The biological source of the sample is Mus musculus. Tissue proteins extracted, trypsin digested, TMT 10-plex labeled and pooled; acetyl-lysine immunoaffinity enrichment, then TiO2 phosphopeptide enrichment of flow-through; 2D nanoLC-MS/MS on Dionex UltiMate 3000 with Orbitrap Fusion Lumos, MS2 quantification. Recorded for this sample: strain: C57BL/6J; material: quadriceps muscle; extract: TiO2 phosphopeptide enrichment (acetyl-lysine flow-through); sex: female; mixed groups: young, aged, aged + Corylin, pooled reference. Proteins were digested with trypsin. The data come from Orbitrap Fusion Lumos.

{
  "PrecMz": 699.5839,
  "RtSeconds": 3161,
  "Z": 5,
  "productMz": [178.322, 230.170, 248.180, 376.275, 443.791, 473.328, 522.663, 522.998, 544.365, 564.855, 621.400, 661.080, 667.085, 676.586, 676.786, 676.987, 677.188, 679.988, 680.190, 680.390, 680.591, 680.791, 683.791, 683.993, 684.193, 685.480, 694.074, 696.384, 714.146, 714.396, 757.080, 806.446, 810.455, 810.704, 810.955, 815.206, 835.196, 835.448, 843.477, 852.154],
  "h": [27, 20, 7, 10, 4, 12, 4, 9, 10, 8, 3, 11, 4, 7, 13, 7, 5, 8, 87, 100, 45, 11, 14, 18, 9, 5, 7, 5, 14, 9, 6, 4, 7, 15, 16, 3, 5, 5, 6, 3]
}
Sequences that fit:
- [TMT6plex]-VK[TMT6plex]AELELRVS[Phospho]ENEEEK[TMT6plex]PSDAPK[TMT6plex], fairly high
Modified residues: a TMT 6/10/11-plex tag on the N-terminus, a TMT 6/10/11-plex tag on K2, phosphorylation on S10, a TMT 6/10/11-plex tag on K16 and a TMT 6/10/11-plex tag on K22; Molecular formula: C138[13C]16H258N33[15N]4O51P; Theoretical neutral mass: 3492.8888 Da; Mass error: -1.6 ppm; Bonds covered: 7 of 21; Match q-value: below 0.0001; Protein: [F-actin]-monooxygenase MICAL3 (Mical3, Q8CJ19); Residues: 1122-1143; Order not fixed by the main ion series: V1-E4, L5-E6, R8-K16, P17-D19
Identified fragments: 376.275: y1 | 473.328: y2 | 544.365: y3 | 843.477: y6 | 443.791: b4(2+) | 564.855: b6(2+) | 621.400: b7(2+) | 679.988: precursor-H3PO4(5+) | 230.170: intact tag